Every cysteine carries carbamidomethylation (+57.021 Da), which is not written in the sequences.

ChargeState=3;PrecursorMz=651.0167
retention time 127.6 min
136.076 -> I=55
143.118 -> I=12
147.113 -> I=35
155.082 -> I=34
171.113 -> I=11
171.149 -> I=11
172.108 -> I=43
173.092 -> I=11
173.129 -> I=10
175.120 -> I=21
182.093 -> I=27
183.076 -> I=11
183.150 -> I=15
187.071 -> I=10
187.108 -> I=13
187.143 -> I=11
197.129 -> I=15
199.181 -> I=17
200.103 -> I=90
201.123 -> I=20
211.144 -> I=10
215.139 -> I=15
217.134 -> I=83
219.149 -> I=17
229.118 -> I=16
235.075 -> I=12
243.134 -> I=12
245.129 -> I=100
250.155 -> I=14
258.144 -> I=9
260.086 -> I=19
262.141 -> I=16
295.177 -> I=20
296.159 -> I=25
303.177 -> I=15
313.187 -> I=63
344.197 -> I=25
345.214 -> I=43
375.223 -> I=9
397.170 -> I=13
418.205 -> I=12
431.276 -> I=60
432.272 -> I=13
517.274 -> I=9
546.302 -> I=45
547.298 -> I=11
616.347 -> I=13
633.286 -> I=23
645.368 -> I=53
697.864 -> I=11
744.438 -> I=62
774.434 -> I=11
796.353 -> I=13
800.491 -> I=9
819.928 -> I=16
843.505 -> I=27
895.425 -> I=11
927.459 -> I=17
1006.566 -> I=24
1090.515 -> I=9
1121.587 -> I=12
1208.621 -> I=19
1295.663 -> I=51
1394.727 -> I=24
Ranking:
1) QAIPFVSSDYVVVDAGRK - 0.99
Elemental formula: C88H139N23O27
Bonds covered: 13 of 17
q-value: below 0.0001
Protein: Matrix non-peptidase homolog 1 (mnp-1, P46557)
Location: 655-672
Stretches of unproven order: Q1-A2, P4-F5, A15-R17
Assigned peaks:
136.08,Y immonium
147.11,y1
172.11,a2
182.09,b2-H2O
183.08,b2-NH3
183.15,int IP-CO
187.07,int DA
187.11,int VS
200.10,b2
211.14,int IP
217.13,int PF-CO
245.13,int PF
295.18,b3-H2O
296.16,b3-NH3
313.19,b3
344.20,int PFV
431.28,y4
546.30,y5
633.29,int PFVSSD
645.37,y6
697.86,y13++
744.44,y7
819.93,y15++
843.51,y8
927.46,b9-H2O
1006.57,y9
1090.52,b10-H2O
1121.59,y10
1208.62,y11
1295.66,y12
1394.73,y13

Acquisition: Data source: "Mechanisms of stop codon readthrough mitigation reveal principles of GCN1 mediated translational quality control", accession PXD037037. Organisms in this study: Caenorhabditis elegans and Homo sapiens. Enzyme: trypsin. Tandem mass spectra were obtained on Q Exactive HF by means of HCD fragmentation.